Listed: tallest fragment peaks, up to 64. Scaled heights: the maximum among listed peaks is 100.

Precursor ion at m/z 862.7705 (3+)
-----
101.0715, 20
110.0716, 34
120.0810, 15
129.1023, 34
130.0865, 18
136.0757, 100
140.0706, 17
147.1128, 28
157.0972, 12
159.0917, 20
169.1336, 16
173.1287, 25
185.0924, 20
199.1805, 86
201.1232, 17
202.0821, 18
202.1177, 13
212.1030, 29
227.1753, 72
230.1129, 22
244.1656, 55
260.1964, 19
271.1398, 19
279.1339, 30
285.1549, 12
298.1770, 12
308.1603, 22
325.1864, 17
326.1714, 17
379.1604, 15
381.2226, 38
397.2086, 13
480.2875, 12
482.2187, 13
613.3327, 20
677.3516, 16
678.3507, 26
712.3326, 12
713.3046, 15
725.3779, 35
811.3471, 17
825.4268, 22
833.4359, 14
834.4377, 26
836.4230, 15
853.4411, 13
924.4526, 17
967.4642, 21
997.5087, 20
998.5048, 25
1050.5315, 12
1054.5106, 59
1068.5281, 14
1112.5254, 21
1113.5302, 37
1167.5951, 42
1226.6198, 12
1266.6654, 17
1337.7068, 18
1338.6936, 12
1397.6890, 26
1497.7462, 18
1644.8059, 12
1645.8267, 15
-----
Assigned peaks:
147.1128,y1
244.1656,y2
381.2226,y3
480.2875,y4
725.3779,y7
853.4411,y8
967.4642,y9
1054.5106,y10
1167.5951,y11
1266.6654,y12
1337.7068,y13
1644.8059,y16
230.1129,b2
129.1023,y1-H2O
130.0865,y1-NH3
836.4230,y8-NH3
212.1030,b2-H2O
325.1864,b3-H2O
326.1714,b3-NH3
397.2086,b4-NH3
712.3326,b7-H2O
713.3046,b7-NH3
1068.5281,b11-H2O
101.0715,a1
202.1177,a2
157.0972,int. VG
173.1287,int. SL-CO
201.1232,int. SL
202.0821,int. NS
379.1604,int. GSYA
110.0716,imm H
136.0757,imm Y
Suggested sequence: QTIADNSLVGSYAVLSNQGGMVHPK
Match confidence: confident
Formula: C111H180N32O37S
Theoretical neutral mass: 2585.2908 Da
Mass error: -0.4 ppm
Backbone bonds with an ion: 13 of 24
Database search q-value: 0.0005
Source protein: Eukaryotic translation initiation factor 6 (eIF6, P56538)
Location: 140-164
Organism: Drosophila melanogaster
Observed mass: 2585.290 Da
Residues whose order the peaks leave open: Q1-T2, I3-V9, G10-Y12, G19-M21

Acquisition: The sample is from Drosophila melanogaster. The peptides come from proteins digested with trypsin. Acquired on Q Exactive with HCD.